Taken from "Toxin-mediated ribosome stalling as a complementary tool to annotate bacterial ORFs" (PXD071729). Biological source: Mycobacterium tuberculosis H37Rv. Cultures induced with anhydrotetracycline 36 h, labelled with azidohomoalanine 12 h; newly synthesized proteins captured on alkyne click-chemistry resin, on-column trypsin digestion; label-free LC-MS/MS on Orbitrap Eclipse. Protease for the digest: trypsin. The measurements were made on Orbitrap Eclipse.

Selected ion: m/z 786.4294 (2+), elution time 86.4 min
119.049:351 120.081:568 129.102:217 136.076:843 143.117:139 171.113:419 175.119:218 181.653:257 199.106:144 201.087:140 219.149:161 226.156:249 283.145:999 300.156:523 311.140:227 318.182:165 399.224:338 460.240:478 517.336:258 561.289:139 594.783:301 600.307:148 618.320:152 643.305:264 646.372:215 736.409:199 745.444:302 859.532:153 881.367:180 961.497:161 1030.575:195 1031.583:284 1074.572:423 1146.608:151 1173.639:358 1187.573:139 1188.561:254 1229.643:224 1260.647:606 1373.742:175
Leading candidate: VAEVVLETLGTPKDT (secure, 99%)
Modified residues: none; Calculated monoisotopic mass: 1570.8454 Da; Bonds covered: 8 of 14; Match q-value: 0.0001; Organism: Mycobacterium tuberculosis; Residues whose order the peaks leave open: V1-A2, E7-L9, P12-T15
What each peak is: a2 at 143.117, b2 at 171.113, b3 at 300.156, b4 at 399.224, y4 at 460.240, y5 at 561.289, y6-H2O at 600.307, y6 at 618.320, y9 at 961.497, y10 at 1074.572, y11 at 1173.639